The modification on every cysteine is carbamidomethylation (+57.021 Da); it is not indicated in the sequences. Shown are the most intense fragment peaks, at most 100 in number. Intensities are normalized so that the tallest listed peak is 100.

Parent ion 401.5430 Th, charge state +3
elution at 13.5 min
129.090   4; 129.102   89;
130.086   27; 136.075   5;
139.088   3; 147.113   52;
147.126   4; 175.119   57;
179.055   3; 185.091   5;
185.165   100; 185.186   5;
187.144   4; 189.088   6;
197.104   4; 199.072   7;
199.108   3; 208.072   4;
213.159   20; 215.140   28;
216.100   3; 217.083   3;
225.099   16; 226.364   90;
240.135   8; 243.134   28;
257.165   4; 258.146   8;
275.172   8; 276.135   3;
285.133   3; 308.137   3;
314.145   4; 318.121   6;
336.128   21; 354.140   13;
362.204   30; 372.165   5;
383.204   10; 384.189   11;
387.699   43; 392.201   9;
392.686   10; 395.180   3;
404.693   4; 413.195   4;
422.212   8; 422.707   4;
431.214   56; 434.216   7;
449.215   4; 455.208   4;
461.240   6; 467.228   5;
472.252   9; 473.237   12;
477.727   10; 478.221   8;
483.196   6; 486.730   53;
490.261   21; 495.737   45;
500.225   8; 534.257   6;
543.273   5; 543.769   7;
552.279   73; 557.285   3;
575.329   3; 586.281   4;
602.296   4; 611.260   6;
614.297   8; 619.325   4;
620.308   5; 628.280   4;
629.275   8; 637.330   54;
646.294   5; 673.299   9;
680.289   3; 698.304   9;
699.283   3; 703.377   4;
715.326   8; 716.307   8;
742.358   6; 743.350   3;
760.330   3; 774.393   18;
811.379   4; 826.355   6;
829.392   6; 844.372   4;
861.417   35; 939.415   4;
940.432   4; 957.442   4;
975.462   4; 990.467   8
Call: VLESHFQSQK
Confidence: 99%
Explained intensity: 68%; Cleavages seen: 9 of 9; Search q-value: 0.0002; From protein: Unconventional myosin-Vc (MYO5C, Q9NQX4); Precursor neutral mass: 1201.607 Da
Peak identities: {"a2": 185.165, "y1-H2O": 129.102, "y9++": 552.279, "y7++": 431.214, "y5": 637.330, "y8-H2O++": 486.730, "y1": 147.113, "y8++": 495.737, "y6++": 387.699, "y7": 861.417, "y3": 362.204, "internal LE-CO": 215.140, "internal LE": 243.134, "y1-NH3": 130.086, "y4": 490.261, "internal ESH-H2O": 336.128, "b2": 213.159, "y6": 774.393, "internal SH": 225.099, "internal ESH": 354.140, "y4-NH3": 473.237, "y4-H2O": 472.252, "y2": 275.172, "y7-H2O++": 422.212, "y8": 990.467, "internal SHFQ": 500.225, "y2-NH3": 258.146, "y9-NH3++": 543.769, "internal ES-H2O": 199.072, "internal ES-CO": 189.088, "internal SHF": 372.165, "y9-H2O++": 543.273, "y5-NH3": 620.308, "internal LESH": 467.228, "internal SH-CO": 197.104, "internal HFQ": 413.195, "y7-NH3++": 422.707, "y5-H2O": 619.325, "internal HF": 285.133, "internal FQ": 276.135, "internal ES": 217.083, "internal QS": 216.100}

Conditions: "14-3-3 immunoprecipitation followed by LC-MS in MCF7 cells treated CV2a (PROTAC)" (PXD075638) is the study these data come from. The biological source of the sample is Homo sapiens. Conditions of this sample: strain: MCF7; material: cells; extract: pan-14-3-3 immunoprecipitation. The enzyme used for digestion was trypsin. The instrument in this experiment was Orbitrap Exploris 480; ions were fragmented by HCD.